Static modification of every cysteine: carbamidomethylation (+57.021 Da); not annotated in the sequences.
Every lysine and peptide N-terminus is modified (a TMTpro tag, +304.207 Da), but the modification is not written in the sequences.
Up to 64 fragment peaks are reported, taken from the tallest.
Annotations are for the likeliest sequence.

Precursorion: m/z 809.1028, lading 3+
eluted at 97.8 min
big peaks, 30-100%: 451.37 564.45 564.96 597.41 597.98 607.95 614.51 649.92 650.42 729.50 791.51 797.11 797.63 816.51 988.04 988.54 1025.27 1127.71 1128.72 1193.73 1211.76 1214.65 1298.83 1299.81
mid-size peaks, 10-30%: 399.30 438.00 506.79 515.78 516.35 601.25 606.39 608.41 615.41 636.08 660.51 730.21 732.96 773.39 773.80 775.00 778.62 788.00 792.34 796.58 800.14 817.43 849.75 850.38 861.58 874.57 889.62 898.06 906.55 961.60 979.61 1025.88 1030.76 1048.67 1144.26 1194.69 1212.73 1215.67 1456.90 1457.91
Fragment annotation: 438.00: b5²⁺, 451.37: y1, 564.45: y7²⁺, 597.41: b8-H2O²⁺ or y2-NH3, 606.39: b8²⁺, 607.95: y8²⁺, 614.51: y2, 615.41: y2 M+1, 649.92: b9²⁺, 660.51: b3, 729.50: y3, 732.96: y10²⁺, 796.58: b12-H2O²⁺, 816.51: y4, 817.43: y4 M+1, 874.57: b5 or y13-H2O²⁺, 906.55: b14²⁺, 961.60: b6, 988.04: b15²⁺, 1030.76: b7-H2O or y6, 1048.67: b7, 1127.71: y7, 1128.72: y7 M+1, 1211.76: b8, 1212.73: b8 M+1, 1214.65: y8, 1215.67: y8 M+1, 1298.83: b9, 1299.81: b9 M+1
Candidate: LLELTSSYSPDVSDYK - 0.99
Elemental formula: C97[13C]14H175N19[15N]4O36
Precursor mass error: -2.3 ppm
Backbone bonds with an ion: 10 of 15
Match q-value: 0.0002
Source protein: Coilin (COIL, P38432)
Residues: 481-496
Measured neutral mass: 2424.287 Da
Order not shown by the fragments: L1-E3, L4-T5, P10-V12

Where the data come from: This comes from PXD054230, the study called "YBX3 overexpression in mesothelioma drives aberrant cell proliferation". The specimen is from Homo sapiens. Recorded for this sample: material: cultured cells; extract: OOPS interface (RNA-bound proteins); mixed conditions: mesothelioma patient-derived cell lines 7T, 8T, 13T and healthy primary control cells. Cleavage enzyme: trypsin. Acquired on Orbitrap Fusion Lumos with CID. Low-resolution MS/MS; allow 0.5 m/z on fragment masses.